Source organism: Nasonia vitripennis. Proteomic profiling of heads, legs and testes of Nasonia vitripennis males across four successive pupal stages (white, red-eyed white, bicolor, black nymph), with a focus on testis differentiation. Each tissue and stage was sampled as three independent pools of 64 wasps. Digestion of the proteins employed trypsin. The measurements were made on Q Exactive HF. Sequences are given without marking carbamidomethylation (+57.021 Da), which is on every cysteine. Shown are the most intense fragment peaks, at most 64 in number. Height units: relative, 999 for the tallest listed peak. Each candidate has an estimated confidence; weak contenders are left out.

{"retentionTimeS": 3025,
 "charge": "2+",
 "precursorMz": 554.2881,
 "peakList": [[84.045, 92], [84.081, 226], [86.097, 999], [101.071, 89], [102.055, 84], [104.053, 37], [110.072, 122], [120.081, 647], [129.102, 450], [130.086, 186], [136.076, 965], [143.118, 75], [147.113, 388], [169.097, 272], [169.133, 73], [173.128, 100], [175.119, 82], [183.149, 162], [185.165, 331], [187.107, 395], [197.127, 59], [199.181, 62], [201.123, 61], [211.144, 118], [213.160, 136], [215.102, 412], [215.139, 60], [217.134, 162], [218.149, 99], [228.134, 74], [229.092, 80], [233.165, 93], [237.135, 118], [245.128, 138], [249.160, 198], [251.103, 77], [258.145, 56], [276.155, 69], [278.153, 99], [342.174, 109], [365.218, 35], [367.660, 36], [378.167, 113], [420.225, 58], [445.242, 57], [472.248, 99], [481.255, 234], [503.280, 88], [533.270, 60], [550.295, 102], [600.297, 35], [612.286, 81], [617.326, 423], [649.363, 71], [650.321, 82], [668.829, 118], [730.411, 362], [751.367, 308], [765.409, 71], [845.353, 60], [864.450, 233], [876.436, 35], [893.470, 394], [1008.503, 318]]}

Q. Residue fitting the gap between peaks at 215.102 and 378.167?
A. The gap equals 163.065 and corresponds to tyrosine (Y), which has a residue mass of 163.063.

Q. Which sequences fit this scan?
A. VDYLNNLEK
Chance of being right: 99%

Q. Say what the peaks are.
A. Imm-E-18 = 84.045; Imm-K-17 = 84.081; Imm-L/I = 86.097; Imm-E = 102.055; y1-18 = 129.102; y1-17 = 130.086; Imm-Y = 136.076; y1 = 147.113; a2 = 187.107; b2 = 215.102; internal LN = 228.134; internal NN = 229.092; y2-18 = 258.145; y2 = 276.155; internal LNN = 342.174; b3 = 378.167; y4 = 503.280; y5-17 = 600.297; y5 = 617.326; y6 = 730.411; y7-17 = 876.436; y7 = 893.470; y8 = 1008.503

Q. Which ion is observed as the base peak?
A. m/z 86.097 is assigned as Imm-L/I, that is, the immonium ion of leucine or isoleucine.